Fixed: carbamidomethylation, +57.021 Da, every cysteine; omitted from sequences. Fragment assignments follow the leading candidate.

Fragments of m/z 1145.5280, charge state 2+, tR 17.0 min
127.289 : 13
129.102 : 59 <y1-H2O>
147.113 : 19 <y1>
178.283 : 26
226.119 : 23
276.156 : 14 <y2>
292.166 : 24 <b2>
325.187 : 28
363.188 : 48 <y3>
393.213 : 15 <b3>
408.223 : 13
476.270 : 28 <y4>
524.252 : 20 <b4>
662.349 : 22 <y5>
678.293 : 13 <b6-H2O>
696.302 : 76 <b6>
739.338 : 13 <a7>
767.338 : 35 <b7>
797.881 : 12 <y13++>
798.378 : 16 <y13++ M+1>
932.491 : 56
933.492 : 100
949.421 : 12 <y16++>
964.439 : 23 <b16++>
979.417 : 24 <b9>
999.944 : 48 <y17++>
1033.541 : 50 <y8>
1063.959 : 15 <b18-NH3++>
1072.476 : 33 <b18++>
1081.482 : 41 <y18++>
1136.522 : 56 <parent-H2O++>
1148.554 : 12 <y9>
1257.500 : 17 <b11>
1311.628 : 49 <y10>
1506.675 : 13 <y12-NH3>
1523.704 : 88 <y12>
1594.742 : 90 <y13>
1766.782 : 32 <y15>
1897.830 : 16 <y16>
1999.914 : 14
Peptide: KYTMGDAPDYDRSQWLSEK 0.99
Molecular formula: C100H148N26O34S; Intensity explained: 79%; Backbone bonds with an ion: 14 of 18; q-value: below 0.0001; Observed mass: 2289.041 Da; Order not shown by the fragments: G5-D6, P8-D9, R12-Q14

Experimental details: Source species: Mus musculus. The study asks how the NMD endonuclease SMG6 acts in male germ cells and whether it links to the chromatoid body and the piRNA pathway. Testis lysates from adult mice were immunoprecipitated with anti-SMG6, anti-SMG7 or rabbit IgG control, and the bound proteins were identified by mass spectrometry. Adult mouse testis lysate in nondenaturing buffer; IP with anti-SMG6, anti-SMG7 or rabbit IgG on Dynabeads Protein G; washed; nanoLC (C18, 30 min gradient) Orbitrap MS with HCD data-dependent acquisition. Recorded for this sample: material: chromatoid body from testis; genotype: Smg6 germ-cell conditional knockout (Ngn3-Cre); extract: DDX4 immunoprecipitation (chromatoid body isolation). Proteolytic enzyme: trypsin. The instrument in this experiment was LTQ Orbitrap Elite; ions were fragmented by HCD.